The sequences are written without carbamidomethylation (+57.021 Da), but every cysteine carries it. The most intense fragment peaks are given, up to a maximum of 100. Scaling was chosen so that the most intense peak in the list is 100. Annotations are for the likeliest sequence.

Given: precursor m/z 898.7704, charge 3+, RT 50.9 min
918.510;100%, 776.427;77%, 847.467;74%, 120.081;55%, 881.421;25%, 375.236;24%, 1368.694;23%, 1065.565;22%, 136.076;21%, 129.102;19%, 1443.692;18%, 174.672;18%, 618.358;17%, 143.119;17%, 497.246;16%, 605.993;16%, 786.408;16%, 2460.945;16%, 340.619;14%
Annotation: 375.236 (y3); 618.358 (y6); 776.427 (y8); 847.467 (y9); 918.510 (y10); 1065.565 (y11); 143.119 (a2); 120.081 (immonium F); 136.076 (immonium Y)
Sequence: GLTQNGAGSYGSSFTNSFAAGTSGVSLR
Probability correct: 60%
Next best: something unlisted (40%)

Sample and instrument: Proteomic comparison of mechanical injury-induced cysts and early stolons of the immortal jellyfish Turritopsis sp., focusing on extracellular signal sensing and translation initiation. Three biological replicates of each stage were analysed label-free. The sample: organism: Turritopsis sp; material: cyst; treatment: mechanical injury. Proteolysis: trypsin. Mass spectrometer: LTQ Orbitrap. Fragmentation method: HCD.